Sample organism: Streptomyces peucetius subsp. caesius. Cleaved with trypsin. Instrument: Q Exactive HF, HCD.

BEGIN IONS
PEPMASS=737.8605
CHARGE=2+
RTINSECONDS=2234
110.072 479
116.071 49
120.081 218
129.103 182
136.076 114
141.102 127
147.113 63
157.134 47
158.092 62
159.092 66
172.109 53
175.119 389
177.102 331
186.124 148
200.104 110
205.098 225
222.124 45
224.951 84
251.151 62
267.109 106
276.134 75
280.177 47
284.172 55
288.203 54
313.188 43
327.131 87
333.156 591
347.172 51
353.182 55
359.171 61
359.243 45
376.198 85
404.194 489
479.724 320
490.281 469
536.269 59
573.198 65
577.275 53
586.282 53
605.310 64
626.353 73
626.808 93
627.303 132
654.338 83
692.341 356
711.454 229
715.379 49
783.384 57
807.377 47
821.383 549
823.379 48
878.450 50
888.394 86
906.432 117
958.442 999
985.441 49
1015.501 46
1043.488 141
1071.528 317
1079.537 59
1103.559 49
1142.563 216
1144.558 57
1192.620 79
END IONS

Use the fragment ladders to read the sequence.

Precursor neutral mass is 1473.706 Da (m/z 737.8605, charge state 2+).

y series, C-terminal end first, starting from the mass of water plus a proton (19.018):
y1 175.119: +156.101 = R
y2 288.203: +113.084 = L/I
y3 359.243: +71.040 = A
y4 490.281: +131.038 = M
y5 605.310: +115.029 = D
y6 692.341: +87.031 = S
y7 821.383: +129.042 = E
y8 958.442: +137.059 = H
y9 1071.528: +113.086 = L/I
y10 1142.563: +71.035 = A
Subtracting the last y ion from MH+: 332.15 = a gap, left open

b fragments, read from the N-terminus, starting with one proton (1.007):
b2 205.098: +204.091 = tentatively F + G, order unknown
b3 333.156: +128.058 = Q
b4 404.194: +71.038 = A
b6 654.338: +250.144 = tentatively H + L/I, order unknown
b7 783.384: +129.046 = E
b9 985.441: +202.057 = tentatively D + S, order unknown

These steps get as far as [204.091]QALHESDMALR, leaving the gaps open. L stands for leucine or isoleucine, which have the same mass.

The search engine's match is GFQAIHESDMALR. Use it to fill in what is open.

204.091 Da is GF, whose residues add up to 204.090.
The whole peptide comes to 1473.703 Da, against 1473.706 measured.

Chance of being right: 99%
Assignments:
175.119  y1+
288.203  y2+
359.243  y3+
490.281  y4+
605.310  y5+
692.341  y6+
821.383  y7+
958.442  y8+
479.724  y8++
1071.528  y9+
536.269  y9++
1142.563  y10+
205.098  b2+
333.156  b3+
404.194  b4+
654.338  b6+
783.384  b7+
985.441  b9+
158.092  y1-NH3+
626.808  y11-H2O++
627.303  y11-NH3++
177.102  a2+
376.198  a4+
172.109  internal QA-CO
200.104  internal QA
251.151  internal IH
267.109  internal HE
276.134  internal FQ
313.188  internal QAI
347.172  internal FQA
110.072  imm H
120.081  imm F